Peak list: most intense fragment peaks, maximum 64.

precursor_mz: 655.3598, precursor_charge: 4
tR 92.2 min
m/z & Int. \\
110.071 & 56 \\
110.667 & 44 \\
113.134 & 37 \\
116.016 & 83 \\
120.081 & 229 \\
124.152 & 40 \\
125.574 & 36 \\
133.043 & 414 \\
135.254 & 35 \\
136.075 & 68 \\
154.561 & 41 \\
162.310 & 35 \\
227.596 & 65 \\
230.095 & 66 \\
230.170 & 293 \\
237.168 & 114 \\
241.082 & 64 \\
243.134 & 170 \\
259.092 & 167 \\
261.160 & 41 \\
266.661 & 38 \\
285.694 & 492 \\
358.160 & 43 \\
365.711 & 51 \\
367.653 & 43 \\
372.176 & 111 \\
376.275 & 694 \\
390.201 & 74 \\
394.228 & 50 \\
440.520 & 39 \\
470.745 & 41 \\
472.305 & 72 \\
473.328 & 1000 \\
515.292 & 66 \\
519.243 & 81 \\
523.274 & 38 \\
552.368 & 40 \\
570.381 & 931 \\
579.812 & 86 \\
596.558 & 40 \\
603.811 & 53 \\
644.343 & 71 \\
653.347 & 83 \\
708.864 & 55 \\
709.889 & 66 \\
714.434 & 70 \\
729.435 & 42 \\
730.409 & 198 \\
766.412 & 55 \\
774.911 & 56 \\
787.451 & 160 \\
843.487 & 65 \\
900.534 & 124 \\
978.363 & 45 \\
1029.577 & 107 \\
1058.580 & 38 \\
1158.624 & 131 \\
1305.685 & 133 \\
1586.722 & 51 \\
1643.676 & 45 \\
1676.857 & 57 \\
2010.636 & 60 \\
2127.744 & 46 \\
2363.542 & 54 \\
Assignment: TDVNK(tmt)IEEFLEEVLC(cam)PPK(tmt)
Estimated probability: 0.99
Elemental formula: C112[13C]8H194N24[15N]2O36S
Monoisotopic mass: 2617.4079 Da
Matched intensity: 82%
Bond coverage: 12 of 17
Order not shown by the fragments: T1-K5
Ions assigned: F immonium (120.081) | C(cam) immonium (133.043) | tag ion (230.170) | y2++ (237.168) | internal EE-H2O (241.082) | internal IE (243.134) | internal EE (259.092) | internal FL (261.160) | y3++ (285.694) | internal EEV (358.160) | y4++ (365.711) | internal IEE (372.176) | y1 (376.275) | internal EFL (390.201) | b5++ (394.228) | internal NK(tmt) (472.305) | y2 (473.328) | b7++ (515.292) | internal IEEF (519.243) | y3-H2O (552.368) | y3 (570.381) | b8++ (579.812) | b9-H2O++ (644.343) | b9++ (653.347) | b10++ (709.889) | internal NK(tmt)IE (714.434) | internal K(tmt)IEE (729.435) | y4 (730.409) | b5 (787.451) | y5 (843.487) | b6 (900.534) | b7 (1029.577) | b8 (1158.624) | b9 (1305.685) | b12 (1676.857)

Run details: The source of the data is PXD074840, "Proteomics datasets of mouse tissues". The material is from Mus musculus. The protease here was trypsin. Fragmentation was carried out by HCD, with Orbitrap Exploris 240 as the instrument.